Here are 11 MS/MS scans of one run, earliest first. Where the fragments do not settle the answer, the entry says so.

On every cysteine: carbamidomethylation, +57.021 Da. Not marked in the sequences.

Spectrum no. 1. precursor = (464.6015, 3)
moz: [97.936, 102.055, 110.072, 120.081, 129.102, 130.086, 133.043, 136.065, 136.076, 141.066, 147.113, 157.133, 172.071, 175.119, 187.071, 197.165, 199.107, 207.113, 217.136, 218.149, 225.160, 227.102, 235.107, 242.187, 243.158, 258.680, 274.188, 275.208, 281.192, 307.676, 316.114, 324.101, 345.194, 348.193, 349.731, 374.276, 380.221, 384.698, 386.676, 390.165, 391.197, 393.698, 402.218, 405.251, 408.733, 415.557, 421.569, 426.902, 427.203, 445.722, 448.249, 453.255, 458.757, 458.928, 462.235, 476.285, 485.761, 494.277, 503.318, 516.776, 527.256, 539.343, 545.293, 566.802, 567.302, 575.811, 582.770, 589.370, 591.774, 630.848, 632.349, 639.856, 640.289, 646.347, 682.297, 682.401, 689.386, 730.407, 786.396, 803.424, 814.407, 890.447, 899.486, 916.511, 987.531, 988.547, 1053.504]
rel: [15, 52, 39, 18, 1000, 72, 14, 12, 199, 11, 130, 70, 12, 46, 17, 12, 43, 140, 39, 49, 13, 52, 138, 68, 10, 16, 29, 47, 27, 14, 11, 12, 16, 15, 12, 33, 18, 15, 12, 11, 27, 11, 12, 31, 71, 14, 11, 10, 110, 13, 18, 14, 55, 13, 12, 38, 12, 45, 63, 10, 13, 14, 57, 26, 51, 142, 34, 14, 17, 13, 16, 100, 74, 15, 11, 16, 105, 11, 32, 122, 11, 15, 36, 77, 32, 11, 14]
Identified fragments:
* 102.055 = imm E
* 129.102 = y1-H2O
* 130.086 = y1-NH3
* 136.076 = imm Y
* 147.113 = y1
* 225.160 = b2-NH3
* 242.187 = b2
* 243.158 = y4-H2O^2+
* 275.208 = y2
* 307.676 = y5-H2O^2+
* 316.114 = internal GEE
* 345.194 = y6^2+
* 348.193 = internal YAL
* 374.276 = y3
* 393.698 = y7-NH3^2+
* 402.218 = y7^2+
* 405.251 = b3
* 458.757 = y8^2+
* 458.928 = parent-NH3^3+
* 462.235 = internal YALN
* 476.285 = b4
* 485.761 = y9-NH3^2+
* 494.277 = y9^2+
* 503.318 = y4
* 566.802 = y10-H2O^2+
* 567.302 = y10-NH3^2+
* 575.811 = y10^2+
* 589.370 = b5
* 630.848 = y11-H2O^2+
* 639.856 = y11^2+
* 689.386 = y6
* 786.396 = y7-NH3
* 803.424 = y7
* 899.486 = y8-NH3
* 916.511 = y8
Suggested sequence: LKYALNGEEVKK, probability 99%
Formula: C63H106N16O19 | Bond coverage: 10 of 11 | Residues whose order the peaks leave open: G7-E8

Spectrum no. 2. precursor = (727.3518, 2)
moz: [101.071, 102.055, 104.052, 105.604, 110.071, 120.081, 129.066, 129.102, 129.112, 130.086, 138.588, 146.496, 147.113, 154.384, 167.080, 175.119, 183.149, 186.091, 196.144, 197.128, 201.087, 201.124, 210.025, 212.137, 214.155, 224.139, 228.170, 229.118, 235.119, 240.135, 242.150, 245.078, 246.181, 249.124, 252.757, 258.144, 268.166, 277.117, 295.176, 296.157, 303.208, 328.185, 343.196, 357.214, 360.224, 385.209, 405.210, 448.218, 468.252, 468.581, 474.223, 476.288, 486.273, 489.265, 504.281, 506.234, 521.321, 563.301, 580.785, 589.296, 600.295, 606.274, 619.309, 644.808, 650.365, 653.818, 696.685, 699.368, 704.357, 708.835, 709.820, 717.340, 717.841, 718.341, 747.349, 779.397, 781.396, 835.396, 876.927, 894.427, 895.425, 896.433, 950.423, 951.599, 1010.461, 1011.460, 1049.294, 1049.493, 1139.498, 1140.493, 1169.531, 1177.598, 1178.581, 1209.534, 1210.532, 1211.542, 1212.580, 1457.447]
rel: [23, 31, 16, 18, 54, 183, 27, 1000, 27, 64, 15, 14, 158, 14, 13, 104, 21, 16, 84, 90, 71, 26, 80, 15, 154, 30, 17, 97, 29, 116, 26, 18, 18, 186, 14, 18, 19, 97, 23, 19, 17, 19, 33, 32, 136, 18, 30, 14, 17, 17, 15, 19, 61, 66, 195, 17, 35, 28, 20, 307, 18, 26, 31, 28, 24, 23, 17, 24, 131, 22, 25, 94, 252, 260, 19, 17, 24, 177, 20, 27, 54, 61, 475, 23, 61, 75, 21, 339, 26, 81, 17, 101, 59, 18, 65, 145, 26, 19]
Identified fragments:
* 101.071 = imm Q
* 102.055 = imm E
* 104.052 = imm M
* 120.081 = imm F
* 129.102 = y1-H2O
* 130.086 = y1-NH3
* 147.113 = y1
* 228.170 = y2-H2O
* 240.135 = internal EK-H2O
* 246.181 = y2
* 249.124 = a2
* 258.144 = internal EK
* 277.117 = b2
* 343.196 = y4-NH3
* 357.214 = internal EKV
* 360.224 = y4
* 405.210 = b3
* 476.288 = a4
* 486.273 = b4-H2O
* 489.265 = y5
* 504.281 = b4
* 580.785 = y11-NH3^2+
* 589.296 = y11^2+
* 600.295 = y6-NH3
* 619.309 = b5
* 644.808 = y12-H2O^2+
* 653.818 = y12^2+
* 704.357 = y7
* 718.341 = parent-H2O^2+
* 835.396 = y8
* 950.423 = y9
* 1049.493 = y10
Suggested sequence: FEKVDMSQEGGVK, probability 99%
Formula: C62H100N16O22S | Bond coverage: 10 of 12 | Residues whose order the peaks leave open: S7-Q8

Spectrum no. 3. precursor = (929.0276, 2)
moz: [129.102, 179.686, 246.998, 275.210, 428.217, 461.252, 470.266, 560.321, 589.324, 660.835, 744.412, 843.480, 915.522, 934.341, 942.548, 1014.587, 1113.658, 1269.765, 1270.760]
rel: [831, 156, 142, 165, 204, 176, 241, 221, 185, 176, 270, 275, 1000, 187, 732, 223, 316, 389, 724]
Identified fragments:
* 129.102 = y1-H2O
* 275.210 = y2
* 744.412 = b7
* 843.480 = b8
* 915.522 = y8
* 942.548 = b9
* 1014.587 = y9
* 1113.658 = y10
Suggested sequence: KSCIVGVVVPEETALKK, probability 90%
Formula: C82H145N21O25S | Bond coverage: 4 of 16 | Residues whose order the peaks leave open: K1-V7, P10-L15

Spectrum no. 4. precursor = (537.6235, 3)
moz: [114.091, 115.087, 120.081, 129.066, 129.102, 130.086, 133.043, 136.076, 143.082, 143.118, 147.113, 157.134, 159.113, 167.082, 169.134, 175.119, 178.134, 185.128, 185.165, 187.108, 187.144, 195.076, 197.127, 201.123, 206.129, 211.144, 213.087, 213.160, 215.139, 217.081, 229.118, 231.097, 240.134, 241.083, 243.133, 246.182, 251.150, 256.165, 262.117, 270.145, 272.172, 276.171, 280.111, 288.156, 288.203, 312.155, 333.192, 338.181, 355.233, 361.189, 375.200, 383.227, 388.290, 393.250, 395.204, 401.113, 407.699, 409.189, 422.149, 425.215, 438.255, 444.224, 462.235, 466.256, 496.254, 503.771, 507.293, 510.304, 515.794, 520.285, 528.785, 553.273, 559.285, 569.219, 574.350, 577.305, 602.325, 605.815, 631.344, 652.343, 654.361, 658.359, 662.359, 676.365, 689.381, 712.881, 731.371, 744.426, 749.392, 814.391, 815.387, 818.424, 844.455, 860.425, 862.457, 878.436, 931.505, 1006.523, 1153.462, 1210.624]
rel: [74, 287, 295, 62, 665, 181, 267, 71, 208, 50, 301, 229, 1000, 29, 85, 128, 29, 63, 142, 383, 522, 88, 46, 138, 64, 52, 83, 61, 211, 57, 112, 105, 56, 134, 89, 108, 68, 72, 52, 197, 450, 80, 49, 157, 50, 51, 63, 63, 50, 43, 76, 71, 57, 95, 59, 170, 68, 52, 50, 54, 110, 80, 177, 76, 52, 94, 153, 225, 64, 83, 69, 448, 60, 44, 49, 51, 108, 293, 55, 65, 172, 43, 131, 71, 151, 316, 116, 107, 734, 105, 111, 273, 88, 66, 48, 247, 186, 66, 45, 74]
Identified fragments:
* 120.081 = imm F
* 136.076 = imm Y
* 159.113 = a2
* 175.119 = y1
* 187.108 = b2
* 270.145 = b3-H2O
* 288.156 = b3
* 333.192 = internal GFK
* 375.200 = y7^2+
* 383.227 = b4-H2O
* 395.204 = y3
* 462.235 = internal GFKE
* 496.254 = y4
* 503.771 = y9^2+
* 553.273 = y5
* 577.305 = y10^2+
* 605.815 = y11^2+
* 652.343 = y6
* 662.359 = y12^2+
* 712.881 = y13^2+
* 749.392 = y7
* 844.455 = b8-H2O
* 860.425 = y8-H2O
* 878.436 = y8
* 1006.523 = y9
* 1210.624 = y11
Suggested sequence: SVTIGFKEPVGTYGR, probability 99%
Formula: C73H115N19O22 | Bond coverage: 12 of 14 | Residues whose order the peaks leave open: S1-V2, Y13-G14

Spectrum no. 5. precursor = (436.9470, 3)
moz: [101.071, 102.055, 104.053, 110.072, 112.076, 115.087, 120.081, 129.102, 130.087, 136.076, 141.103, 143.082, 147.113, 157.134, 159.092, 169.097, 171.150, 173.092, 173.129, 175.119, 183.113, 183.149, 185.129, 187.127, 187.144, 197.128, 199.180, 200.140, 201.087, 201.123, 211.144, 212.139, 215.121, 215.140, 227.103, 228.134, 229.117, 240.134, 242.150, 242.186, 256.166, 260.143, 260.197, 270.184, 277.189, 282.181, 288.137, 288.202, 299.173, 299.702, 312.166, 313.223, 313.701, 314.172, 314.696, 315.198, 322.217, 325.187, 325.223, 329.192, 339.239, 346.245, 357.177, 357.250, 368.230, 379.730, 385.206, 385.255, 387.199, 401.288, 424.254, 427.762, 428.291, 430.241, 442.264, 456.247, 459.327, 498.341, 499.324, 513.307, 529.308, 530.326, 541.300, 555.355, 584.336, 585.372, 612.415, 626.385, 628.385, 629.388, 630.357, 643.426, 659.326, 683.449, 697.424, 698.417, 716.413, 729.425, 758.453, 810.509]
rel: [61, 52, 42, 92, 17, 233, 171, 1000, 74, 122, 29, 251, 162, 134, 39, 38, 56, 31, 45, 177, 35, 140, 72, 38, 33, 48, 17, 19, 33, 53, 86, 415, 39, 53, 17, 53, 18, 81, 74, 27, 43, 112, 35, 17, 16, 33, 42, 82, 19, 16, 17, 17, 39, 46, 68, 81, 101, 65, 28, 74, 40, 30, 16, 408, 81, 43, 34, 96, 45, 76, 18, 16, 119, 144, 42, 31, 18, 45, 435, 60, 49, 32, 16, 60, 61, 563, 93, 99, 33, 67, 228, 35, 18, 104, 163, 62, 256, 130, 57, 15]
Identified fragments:
* 102.055 = imm E
* 129.102 = y1-H2O
* 130.087 = y1-NH3
* 147.113 = y1
* 240.134 = internal AAP
* 242.186 = b2
* 256.166 = internal LAA
* 260.197 = y2
* 282.181 = internal API
* 313.223 = b3
* 313.701 = b6^2+
* 314.172 = internal AEL
* 339.239 = y3-H2O
* 357.250 = y3
* 385.206 = internal AELA
* 424.254 = b4-H2O
* 428.291 = y4
* 442.264 = b4
* 499.324 = y5
* 555.355 = b5
* 612.415 = y6
* 626.385 = b6
* 683.449 = y7
* 697.424 = b7
* 810.509 = b8
Suggested sequence: LKAELAAIAAPIK, probability 99%
Formula: C61H109N15O16 | Bond coverage: 11 of 12 | Residues whose order the peaks leave open: L1-K2

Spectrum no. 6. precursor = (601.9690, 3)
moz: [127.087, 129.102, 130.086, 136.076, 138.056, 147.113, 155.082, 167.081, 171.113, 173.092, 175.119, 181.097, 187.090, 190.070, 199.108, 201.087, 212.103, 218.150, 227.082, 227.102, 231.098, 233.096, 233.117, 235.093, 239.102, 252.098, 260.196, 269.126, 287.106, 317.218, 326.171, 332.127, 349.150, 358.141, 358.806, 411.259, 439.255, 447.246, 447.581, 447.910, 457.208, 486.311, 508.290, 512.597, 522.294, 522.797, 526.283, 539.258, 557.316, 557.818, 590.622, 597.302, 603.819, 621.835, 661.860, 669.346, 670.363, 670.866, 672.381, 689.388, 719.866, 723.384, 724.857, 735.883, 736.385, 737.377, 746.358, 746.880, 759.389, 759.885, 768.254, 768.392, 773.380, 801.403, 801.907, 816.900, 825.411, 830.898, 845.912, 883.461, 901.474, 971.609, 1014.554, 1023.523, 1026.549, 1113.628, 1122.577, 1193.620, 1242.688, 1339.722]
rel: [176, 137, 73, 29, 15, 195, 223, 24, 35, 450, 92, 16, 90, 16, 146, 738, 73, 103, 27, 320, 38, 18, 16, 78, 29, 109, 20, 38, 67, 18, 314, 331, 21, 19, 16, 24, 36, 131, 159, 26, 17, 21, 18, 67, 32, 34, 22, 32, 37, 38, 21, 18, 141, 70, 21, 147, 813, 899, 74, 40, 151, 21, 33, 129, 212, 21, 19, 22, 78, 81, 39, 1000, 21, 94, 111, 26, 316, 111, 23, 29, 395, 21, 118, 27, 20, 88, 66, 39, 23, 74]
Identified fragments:
* 127.087 = a2
* 136.076 = imm Y
* 155.082 = b2
* 175.119 = y1
* 252.098 = b3-NH3
* 269.126 = b3
* 349.150 = b4-NH3
* 512.597 = y12^3+
* 522.294 = y8^2+
* 522.797 = y8^2+ isotope
* 557.316 = y4-H2O
* 603.819 = y9^2+
* 669.346 = y10^2+
* 672.381 = y5
* 719.866 = y11^2+
* 759.389 = y12-H2O^2+
* 759.885 = y12-NH3^2+
* 768.392 = y12^2+
* 816.900 = y13-NH3^2+
* 825.411 = y13^2+
* 1026.549 = y8-NH3
Suggested sequence: GPNPTMYTNRPWTIR, probability 99%
Formula: C80H122N24O22S | Bond coverage: 8 of 14 | Residues whose order the peaks leave open: G1-P2, T8-R10, P11-I14

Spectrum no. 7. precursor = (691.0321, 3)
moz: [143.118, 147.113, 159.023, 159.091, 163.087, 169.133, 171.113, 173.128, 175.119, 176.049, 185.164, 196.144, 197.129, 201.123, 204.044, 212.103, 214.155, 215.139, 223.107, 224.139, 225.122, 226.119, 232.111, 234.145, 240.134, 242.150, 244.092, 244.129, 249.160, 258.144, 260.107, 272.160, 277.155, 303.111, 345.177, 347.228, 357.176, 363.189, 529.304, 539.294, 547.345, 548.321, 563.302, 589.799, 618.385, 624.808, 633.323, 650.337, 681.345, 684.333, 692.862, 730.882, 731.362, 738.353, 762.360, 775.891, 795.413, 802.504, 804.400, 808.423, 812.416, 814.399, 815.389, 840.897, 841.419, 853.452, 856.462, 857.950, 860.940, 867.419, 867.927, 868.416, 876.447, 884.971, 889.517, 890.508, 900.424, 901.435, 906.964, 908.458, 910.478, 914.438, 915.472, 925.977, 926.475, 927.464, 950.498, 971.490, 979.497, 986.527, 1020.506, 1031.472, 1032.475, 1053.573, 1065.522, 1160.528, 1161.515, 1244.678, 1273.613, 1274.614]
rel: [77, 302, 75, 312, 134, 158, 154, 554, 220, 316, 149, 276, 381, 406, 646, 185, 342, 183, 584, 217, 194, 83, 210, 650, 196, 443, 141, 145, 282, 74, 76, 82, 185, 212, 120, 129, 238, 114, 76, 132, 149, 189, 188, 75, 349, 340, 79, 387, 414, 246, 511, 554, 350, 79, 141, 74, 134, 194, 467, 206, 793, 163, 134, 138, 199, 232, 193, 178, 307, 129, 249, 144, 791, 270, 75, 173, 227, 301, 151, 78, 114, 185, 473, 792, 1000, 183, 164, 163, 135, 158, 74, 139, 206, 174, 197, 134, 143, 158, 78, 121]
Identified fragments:
* 147.113 = y1
* 214.155 = a2
* 224.139 = b2-H2O
* 225.122 = b2-NH3
* 234.145 = y2
* 242.150 = b2
* 347.228 = y3
* 357.176 = b3
* 547.345 = y5
* 618.385 = y6
* 802.504 = y8
* 808.423 = y15^2+
* 857.950 = y16^2+
* 906.964 = y17-NH3^2+
* 910.478 = b17-H2O^2+
* 915.472 = y17^2+
* 979.497 = y18^2+
* 1244.678 = y12
Suggested sequence: LQDVYAHADQQAIASLLSK, probability 99%
Formula: C91H147N25O30 | Bond coverage: 11 of 18 | Residues whose order the peaks leave open: Y5-H7, A8-Q11, A12-I13, S15-L16

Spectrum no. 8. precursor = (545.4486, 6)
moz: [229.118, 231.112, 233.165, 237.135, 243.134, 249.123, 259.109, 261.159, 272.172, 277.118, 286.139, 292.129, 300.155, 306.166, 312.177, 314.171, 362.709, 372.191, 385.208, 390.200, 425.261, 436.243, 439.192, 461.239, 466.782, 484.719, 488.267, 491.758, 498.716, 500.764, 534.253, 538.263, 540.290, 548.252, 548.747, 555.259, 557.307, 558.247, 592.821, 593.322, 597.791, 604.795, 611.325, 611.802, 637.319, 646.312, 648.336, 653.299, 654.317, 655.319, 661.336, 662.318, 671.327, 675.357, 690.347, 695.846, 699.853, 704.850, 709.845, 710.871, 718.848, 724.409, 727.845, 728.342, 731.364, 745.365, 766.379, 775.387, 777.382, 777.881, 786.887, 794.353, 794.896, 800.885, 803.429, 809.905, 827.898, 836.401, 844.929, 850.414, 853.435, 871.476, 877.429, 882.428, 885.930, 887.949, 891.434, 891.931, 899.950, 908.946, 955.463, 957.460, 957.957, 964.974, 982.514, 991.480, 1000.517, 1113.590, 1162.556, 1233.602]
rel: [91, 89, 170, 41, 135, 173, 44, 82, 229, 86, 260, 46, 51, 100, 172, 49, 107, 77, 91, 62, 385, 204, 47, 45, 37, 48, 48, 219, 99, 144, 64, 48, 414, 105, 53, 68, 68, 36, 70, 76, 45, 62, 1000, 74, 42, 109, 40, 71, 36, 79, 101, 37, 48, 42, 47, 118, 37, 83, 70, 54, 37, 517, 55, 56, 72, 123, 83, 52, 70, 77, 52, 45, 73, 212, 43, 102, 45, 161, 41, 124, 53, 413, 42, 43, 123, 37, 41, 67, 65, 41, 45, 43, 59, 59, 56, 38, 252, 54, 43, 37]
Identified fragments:
* 229.118 = internal VE
* 233.165 = internal FL-CO
* 237.135 = internal VH
* 243.134 = internal LE
* 249.123 = internal EF-CO
* 259.109 = internal EF-H2O
* 261.159 = internal FL
* 277.118 = internal EF
* 286.139 = b3
* 292.129 = internal YQ
* 300.155 = internal LAD
* 306.166 = y5^2+
* 312.177 = y2
* 314.171 = internal ALE
* 362.709 = y6^2+
* 372.191 = internal LEF-H2O
* 385.208 = b4
* 390.200 = internal LEF
* 425.261 = y3
* 436.243 = y7^2+
* 439.192 = internal SDVH
* 461.239 = internal ALEF
* 491.758 = y8-H2O^2+
* 500.764 = y8^2+
* 540.290 = y4
* 557.307 = y9^2+
* 592.821 = y10^2+
* 593.322 = y10^2+ isotope
* 611.325 = y5
* 648.336 = y11-NH3^2+
* 671.327 = internal PDHAHI
* 724.409 = y6
* 853.435 = b16^2+
* 871.476 = y7
* 887.949 = b17-H2O^2+
* 982.514 = y8-H2O
* 1000.517 = y8
Suggested sequence: GVEVVSDVHPDHAHILSYQALEFLADLHR, probability 90%
Formula: C147H223N41O44 | Bond coverage: 12 of 28 | Residues whose order the peaks leave open: G1-E3, V5-L16, S17-Q19, H28-R29

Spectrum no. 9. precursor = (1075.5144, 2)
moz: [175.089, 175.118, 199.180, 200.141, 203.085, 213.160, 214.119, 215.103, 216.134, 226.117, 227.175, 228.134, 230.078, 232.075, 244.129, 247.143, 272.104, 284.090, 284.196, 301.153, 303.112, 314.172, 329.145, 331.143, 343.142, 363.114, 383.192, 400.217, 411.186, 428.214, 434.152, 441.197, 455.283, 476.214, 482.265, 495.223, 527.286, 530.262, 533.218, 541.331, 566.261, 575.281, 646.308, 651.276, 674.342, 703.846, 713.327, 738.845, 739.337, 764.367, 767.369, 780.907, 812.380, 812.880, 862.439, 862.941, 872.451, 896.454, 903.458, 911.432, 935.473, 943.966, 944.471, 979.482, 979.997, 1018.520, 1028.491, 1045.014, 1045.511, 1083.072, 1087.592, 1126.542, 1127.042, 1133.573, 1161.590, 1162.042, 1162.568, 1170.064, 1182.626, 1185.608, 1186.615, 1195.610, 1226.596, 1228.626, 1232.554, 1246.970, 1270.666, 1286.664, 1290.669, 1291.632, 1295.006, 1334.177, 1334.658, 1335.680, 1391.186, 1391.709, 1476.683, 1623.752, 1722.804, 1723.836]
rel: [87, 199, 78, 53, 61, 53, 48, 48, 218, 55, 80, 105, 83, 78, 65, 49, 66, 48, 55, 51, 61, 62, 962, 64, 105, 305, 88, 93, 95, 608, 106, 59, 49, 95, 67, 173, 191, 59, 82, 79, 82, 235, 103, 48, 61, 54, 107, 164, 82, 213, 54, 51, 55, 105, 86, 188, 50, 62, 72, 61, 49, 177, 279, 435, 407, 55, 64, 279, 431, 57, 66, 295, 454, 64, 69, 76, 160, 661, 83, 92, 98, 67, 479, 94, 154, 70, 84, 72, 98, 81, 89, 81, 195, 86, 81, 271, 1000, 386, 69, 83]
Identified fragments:
* 214.119 = b2
* 216.134 = y2-H2O
* 301.153 = a3
* 314.172 = internal DVV
* 329.145 = b3
* 400.217 = a4
* 411.186 = b4-NH3
* 428.214 = b4
* 495.223 = y4
* 527.286 = b5
* 566.261 = y5
* 651.276 = internal PFGFSD
* 674.342 = b6
* 713.327 = y6
* 738.845 = y13^2+
* 812.380 = y14^2+
* 812.880 = y14^2+ isotope
* 1232.554 = y11
* 1476.683 = y13
* 1623.752 = y14
* 1722.804 = y15
Suggested sequence: VNDVVFPFGFSDIFATCSK, probability 99%
Formula: C100H144N22O29S | Bond coverage: 9 of 18 | Residues whose order the peaks leave open: V1-N2, P7-F8, G9-I13, T16-K19

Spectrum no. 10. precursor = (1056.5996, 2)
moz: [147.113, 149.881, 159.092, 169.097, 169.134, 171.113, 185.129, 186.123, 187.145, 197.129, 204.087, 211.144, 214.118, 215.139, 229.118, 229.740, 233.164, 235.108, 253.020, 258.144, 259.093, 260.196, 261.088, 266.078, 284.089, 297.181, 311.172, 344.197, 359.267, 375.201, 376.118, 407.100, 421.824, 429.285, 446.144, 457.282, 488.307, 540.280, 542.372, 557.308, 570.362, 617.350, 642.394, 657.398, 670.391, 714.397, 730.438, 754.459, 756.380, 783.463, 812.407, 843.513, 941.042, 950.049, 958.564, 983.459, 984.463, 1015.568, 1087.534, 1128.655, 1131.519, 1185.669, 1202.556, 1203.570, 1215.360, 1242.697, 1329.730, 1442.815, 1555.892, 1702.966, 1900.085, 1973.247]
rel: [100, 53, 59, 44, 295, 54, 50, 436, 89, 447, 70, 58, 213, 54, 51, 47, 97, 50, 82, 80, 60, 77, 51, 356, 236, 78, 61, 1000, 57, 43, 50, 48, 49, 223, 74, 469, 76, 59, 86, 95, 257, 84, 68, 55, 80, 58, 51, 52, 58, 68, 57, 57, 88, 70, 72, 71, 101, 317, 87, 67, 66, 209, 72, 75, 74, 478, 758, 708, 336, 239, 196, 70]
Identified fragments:
* 147.113 = y1
* 169.134 = internal VP-CO
* 171.113 = internal GL
* 186.123 = a2
* 197.129 = internal VP
* 214.118 = b2
* 229.118 = internal DI
* 258.144 = internal LSG
* 259.093 = internal EE
* 260.196 = y2
* 311.172 = b3
* 344.197 = internal PVF
* 359.267 = y3
* 457.282 = internal PVFI
* 488.307 = y4
* 540.280 = b5-NH3
* 557.308 = b5
* 570.362 = internal PVFIL
* 617.350 = y5
* 642.394 = a6
* 657.398 = internal PVFILS
* 670.391 = b6
* 730.438 = y6
* 843.513 = y7
* 941.042 = y18-H2O^2+
* 950.049 = y18^2+
* 1015.568 = y9
* 1128.655 = y10
* 1185.669 = y11
* 1242.697 = y12
* 1329.730 = y13
* 1442.815 = y14
* 1555.892 = y15
* 1702.966 = y16
Suggested sequence: NVPVFILSGGLGDIIEEVIK, probability 99%
Formula: C98H162N22O29 | Bond coverage: 17 of 19 | Residues whose order the peaks leave open: N1-V2, G12-D13

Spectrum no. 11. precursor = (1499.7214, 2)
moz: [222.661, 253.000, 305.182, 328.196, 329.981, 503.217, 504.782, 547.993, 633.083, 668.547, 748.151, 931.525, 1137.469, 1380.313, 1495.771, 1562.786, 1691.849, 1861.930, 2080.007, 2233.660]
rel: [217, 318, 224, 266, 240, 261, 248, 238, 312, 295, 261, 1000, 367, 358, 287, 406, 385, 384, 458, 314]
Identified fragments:
* 305.182 = y3
* 503.217 = internal PFEE
* 931.525 = y9
* 1562.786 = y15
* 1691.849 = y16
* 1861.930 = y18
* 2080.007 = y20
Suggested sequence: EMGPFEEVFAGLEEMNSAVSNALIQSAK, probability 60%

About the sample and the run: Sample: Nematostella vectensis. Proteins were subjected to digestion with trypsin. For these measurements the instrument was Q Exactive and fragmentation was done by HCD.